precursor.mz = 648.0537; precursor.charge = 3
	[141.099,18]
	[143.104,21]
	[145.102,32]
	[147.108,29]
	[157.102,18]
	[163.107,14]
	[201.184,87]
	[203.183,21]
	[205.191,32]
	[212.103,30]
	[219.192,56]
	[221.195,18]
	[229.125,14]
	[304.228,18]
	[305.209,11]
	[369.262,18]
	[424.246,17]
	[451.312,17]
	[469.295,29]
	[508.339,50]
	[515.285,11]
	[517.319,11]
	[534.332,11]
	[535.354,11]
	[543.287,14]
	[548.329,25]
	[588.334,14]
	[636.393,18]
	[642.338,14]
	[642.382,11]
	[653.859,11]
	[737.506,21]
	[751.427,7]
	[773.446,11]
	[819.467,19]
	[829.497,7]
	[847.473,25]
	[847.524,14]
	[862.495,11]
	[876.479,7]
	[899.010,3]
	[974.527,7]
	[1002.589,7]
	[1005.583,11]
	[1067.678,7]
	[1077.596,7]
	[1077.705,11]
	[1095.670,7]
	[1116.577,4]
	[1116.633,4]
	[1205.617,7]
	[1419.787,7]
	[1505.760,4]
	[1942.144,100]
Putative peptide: (+304.21)-K(+304.21)AEGTPNQGK(+304.21) - very strong
Mods: an iTRAQ 8-plex tag on the N-terminus, an iTRAQ 8-plex tag on K1 and an iTRAQ 8-plex tag on K10 | Precursor mass error: -1.0 ppm | Matched intensity: 27% | Protein match: Ribosome-binding protein 1 (RRBP1, Q9P2E9) | Species: Homo sapiens | Measured neutral mass: 1941.139 Da | Order not shown by the fragments: A2-E3, G4-T5, P6-N7
Annotation: 305.209 is cleaved tag, 369.262 is b1²⁺, 424.246 is y5²⁺, 451.312 is y1, 469.295 is b3²⁺, 508.339 is y2, 548.329 is b5²⁺, 588.334 is b6-NH3²⁺, 636.393 is y3, 642.382 is precursor-NH3³⁺, 737.506 is b1, 847.473 is y5, 1095.670 is b5, 1116.577 is y8-H2O, 1205.617 is y9

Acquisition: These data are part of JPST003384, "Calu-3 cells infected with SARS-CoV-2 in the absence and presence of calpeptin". Organism(s): Homo sapiens. Sample conditions: strain: Calu-3; material: cells. Digestion: trypsin. Instrument of acquisition: TripleTOF 5600.